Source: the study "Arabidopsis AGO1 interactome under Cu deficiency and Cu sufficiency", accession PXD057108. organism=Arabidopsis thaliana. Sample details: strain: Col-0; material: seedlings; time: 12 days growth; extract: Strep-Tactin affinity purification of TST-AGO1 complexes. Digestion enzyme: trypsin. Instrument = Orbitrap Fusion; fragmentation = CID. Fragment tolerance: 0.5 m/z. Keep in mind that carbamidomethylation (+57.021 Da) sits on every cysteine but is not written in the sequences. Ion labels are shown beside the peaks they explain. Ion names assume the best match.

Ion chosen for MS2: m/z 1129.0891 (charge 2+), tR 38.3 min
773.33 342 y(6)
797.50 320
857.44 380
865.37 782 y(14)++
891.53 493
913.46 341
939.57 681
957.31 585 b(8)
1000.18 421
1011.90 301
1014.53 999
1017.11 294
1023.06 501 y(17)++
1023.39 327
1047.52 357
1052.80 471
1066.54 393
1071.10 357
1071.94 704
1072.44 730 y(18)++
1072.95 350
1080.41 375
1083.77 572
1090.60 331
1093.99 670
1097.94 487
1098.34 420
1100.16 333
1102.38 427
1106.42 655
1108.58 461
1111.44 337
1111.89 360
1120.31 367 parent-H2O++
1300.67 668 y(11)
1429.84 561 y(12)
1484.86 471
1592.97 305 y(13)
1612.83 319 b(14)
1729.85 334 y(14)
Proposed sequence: IVGEEHYETAQQVKQTLQR
Confidence in the match: 99%
Modified residues: none; Molecular formula: C97H157N29O33; Intensity explained: 30%; Cleavages seen: 8 of 18; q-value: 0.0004; Source protein: ATP synthase subunit beta, chloroplastic (atpB, P19366); Location: 379-397; Measured neutral mass: 2256.164 Da